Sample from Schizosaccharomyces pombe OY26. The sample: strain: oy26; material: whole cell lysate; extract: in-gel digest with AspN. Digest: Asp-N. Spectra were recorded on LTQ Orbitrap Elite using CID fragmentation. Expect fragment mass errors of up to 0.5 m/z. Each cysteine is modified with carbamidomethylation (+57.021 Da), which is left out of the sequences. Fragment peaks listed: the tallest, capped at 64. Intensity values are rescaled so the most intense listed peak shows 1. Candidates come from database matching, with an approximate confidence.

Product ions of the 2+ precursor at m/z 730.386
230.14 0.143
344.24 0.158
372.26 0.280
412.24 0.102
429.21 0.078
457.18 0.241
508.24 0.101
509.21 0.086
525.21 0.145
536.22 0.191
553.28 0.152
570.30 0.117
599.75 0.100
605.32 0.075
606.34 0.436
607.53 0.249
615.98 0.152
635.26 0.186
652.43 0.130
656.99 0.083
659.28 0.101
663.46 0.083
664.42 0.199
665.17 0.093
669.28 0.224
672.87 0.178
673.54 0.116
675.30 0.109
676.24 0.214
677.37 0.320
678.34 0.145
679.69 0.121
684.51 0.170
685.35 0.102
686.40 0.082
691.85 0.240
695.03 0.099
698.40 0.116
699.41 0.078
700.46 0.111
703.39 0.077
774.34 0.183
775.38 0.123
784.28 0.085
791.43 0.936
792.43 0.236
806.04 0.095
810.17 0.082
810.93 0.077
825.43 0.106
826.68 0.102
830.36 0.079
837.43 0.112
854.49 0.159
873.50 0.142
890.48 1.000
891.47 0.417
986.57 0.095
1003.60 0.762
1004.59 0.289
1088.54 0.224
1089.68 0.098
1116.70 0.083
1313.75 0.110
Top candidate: DNNLLVNAPHPQK (99%)
Modified residues: none
Intensity explained: 63%
Cleavages seen: 10 of 12
Organism: Schizosaccharomyces pombe
Neutral mass: 1458.757 Da
Assigned peaks: 890.48 y8, 791.43 y7, 1003.60 y9, 606.34 y5, 891.47 y8 13C, 677.37 y6, 1004.59 y9 13C, 372.26 y3, 457.18 b4, 792.43 y7 13C, 669.28 b6, 1088.54 b10, 672.87 y12++, 854.49 b8, 344.24 b3, 615.98 y11++, 553.28 b5-NH3, 678.34 y6 13C, 230.14 b2, 873.50 y8-NH3, 652.43 b6-NH3, 570.30 b5, 837.43 b8-NH3, 1313.75 b12, 1089.68 b10 13C, 986.57 y9-NH3, 1116.70 y10, 429.21 a4